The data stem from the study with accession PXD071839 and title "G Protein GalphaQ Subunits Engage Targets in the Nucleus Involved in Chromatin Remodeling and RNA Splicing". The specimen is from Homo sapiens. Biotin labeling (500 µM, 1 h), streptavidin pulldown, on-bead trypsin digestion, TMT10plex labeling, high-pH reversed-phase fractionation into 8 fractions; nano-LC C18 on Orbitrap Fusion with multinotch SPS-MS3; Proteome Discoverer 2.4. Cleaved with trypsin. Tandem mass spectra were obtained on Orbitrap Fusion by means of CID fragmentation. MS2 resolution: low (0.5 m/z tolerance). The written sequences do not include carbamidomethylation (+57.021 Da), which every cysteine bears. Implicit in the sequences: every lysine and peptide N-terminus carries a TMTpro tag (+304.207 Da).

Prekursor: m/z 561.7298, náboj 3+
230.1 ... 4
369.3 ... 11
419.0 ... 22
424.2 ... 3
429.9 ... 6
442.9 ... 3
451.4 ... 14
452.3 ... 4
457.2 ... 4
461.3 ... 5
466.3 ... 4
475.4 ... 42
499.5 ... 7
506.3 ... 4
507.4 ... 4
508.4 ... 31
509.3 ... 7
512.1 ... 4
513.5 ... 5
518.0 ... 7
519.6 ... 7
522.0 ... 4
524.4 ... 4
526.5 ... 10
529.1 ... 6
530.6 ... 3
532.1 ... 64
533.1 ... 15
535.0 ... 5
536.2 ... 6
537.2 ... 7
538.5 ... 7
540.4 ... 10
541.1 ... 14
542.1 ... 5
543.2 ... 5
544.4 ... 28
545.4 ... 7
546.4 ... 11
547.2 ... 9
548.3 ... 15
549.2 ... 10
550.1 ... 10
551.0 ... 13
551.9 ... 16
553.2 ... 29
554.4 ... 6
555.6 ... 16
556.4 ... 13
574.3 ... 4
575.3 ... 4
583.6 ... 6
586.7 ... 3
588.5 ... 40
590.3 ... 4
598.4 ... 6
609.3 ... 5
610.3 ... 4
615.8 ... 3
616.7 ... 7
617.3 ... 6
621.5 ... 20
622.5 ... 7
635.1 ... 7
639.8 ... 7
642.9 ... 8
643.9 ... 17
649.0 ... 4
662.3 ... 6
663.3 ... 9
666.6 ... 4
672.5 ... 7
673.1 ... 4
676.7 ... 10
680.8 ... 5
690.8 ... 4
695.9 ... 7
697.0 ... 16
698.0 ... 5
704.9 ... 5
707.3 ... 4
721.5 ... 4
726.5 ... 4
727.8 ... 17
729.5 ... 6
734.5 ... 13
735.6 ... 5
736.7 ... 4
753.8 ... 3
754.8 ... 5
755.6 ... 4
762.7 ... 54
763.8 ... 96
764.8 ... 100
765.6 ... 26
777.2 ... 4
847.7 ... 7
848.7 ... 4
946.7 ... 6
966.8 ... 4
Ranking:
#1 KVLLIGK, probability 98%
Chemical formula: C61[13C]21H146N12[15N]6O17 | Calculated monoisotopic mass: 1682.1640 Da | Mass error: +2.1 ppm | Share of listed intensity explained: 26% | Bond coverage: 6 of 6 | From protein: Gamma-tubulin complex component 3 (TUBGCP3, Q96CW5) | Position in protein: 482-488 | Measured neutral mass: 1682.168 Da | Order not shown by the fragments: none
Explained peaks: 532.1 -> b4^2+ | 475.4 -> b3^2+ | 588.5 -> b5^2+ | 508.4 -> y2 | 419.0 -> b2^2+ | 621.5 -> y3 | 451.4 -> y1 | 734.5 -> y4 | 369.3 -> b1^2+ | 622.5 -> y3 M+1 | 509.3 -> y2 M+1 | 847.7 -> y5 | 946.7 -> y6 | 735.6 -> y4 M+1 | 848.7 -> y5 M+1 | 452.3 -> y1 M+1